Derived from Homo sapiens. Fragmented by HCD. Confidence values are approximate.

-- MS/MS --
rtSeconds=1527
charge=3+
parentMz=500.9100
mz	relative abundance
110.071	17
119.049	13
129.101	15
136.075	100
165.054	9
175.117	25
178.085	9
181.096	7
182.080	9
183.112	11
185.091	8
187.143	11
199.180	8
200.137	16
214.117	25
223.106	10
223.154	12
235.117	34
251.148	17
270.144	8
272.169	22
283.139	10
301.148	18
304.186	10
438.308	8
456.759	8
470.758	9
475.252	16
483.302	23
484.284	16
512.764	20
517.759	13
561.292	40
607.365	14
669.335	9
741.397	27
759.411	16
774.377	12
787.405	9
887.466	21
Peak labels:
m/z 182.08: y1
m/z 475.25: y4
m/z 759.41: y6
m/z 887.47: y7
m/z 512.76: y8^2
m/z 561.29: y9^2
m/z 669.34: y11^2
m/z 223.11: a2
m/z 110.07: H immonium
m/z 136.08: Y immonium
Putative IDs:
  YSEPHQQRPPVY: 99%
Modified residues: none
Share of listed intensity explained: 38%
From protein: Testis-expressed protein 13A (TEX13A, Q9BXU3)
Position in protein: 363-374
Protein's organism: Homo sapiens
Residues whose order the peaks leave open: S2-E3, Q7-R8, P9-V11